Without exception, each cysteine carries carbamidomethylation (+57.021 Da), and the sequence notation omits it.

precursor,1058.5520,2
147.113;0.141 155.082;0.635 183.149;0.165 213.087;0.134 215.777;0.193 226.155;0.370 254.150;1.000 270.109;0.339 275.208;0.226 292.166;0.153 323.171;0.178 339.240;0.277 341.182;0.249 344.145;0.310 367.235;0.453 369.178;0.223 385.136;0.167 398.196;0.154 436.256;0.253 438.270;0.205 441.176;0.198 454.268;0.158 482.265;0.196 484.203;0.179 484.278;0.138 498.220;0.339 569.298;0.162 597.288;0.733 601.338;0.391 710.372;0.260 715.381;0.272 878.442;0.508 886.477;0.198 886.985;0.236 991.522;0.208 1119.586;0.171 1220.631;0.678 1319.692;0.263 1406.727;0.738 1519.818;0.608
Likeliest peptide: LDDPGVLSVTQIYNYYKK
P(correct): 0.99
Other contenders: n/a
Calculated mass: 2115.0888 Da | Error: +0.3 ppm | Bond coverage: 14 of 17 | From protein: Transaldolase (EmuJ_000092800, A0A087VYA8) | Organism: Echinococcus multilocularis | Observed mass: 2115.089 Da | Residues the ladder does not order: L1-D3, P4-G5
Peak annotations: y1 (147.113), PG internal (155.082), DP internal (213.087), PGV internal (254.150), DPG internal (270.109), y2 (275.208), YK internal (292.166), b3 (344.145), PGVL internal (367.235), DPGV internal (369.178), DDPG internal (385.136), y3 (438.270), YNY internal (441.176), PGVLS internal (454.268), b5 (498.220), b6 (597.288), y4 (601.338), b7 (710.372), y5 (715.381), y6 (878.442), y15++ (886.985), y7 (991.522), y8 (1119.586), y9 (1220.631), y10 (1319.692), y11 (1406.727), y12 (1519.818)

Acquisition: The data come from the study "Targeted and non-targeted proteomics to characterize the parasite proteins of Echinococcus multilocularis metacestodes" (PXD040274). Source species: Echinococcus multilocularis. Conditions of this sample: material: metacestode vesicle tissue; method: nanoLC C18, Q Exactive, data-dependent label-free. Digestion enzyme: trypsin. The method of fragmentation was HCD.